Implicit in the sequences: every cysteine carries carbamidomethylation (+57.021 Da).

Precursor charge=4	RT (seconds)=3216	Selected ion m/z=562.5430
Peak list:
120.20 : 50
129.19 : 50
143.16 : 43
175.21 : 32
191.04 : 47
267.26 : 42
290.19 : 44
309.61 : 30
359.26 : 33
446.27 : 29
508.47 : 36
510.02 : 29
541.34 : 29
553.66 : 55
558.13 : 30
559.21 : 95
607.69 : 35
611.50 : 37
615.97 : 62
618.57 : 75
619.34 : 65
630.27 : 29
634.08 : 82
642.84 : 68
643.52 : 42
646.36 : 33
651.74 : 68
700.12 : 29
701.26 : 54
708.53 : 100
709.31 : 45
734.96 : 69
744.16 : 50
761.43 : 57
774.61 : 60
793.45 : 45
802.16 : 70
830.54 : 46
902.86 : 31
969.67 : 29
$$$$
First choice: DSKDLSDANANTLKGVVEATAK
Assignment confidence: 99%
Competing matches: n/a
Elemental formula: C93H159N27O37; Calculated monoisotopic mass: 2246.1390 Da; Precursor mass error: +1.7 ppm; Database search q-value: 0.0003; Measured neutral mass: 2246.143 Da
Peak assignments: 129.19 is y1-H2O, 175.21 is a2, 309.61 is y6²⁺, 446.27 is b4, 541.34 is b5-H2O, 559.21 is y11²⁺ or b5, 615.97 is y12²⁺, 618.57 is y6, 646.36 is b6, 651.74 is y13²⁺, 701.26 is b21³⁺, 708.53 is y14²⁺, 744.16 is y15²⁺, 761.43 is b7, 774.61 is y8, 902.86 is y9

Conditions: Material from Methylorubrum extorquens PA1 was analysed. Recorded for this sample: strain: PA1; material: bacterial cells. The digesting enzyme was trypsin. Instrument = Orbitrap Fusion; fragmentation = HCD. The fragment scans are low resolution (about ±0.5 m/z).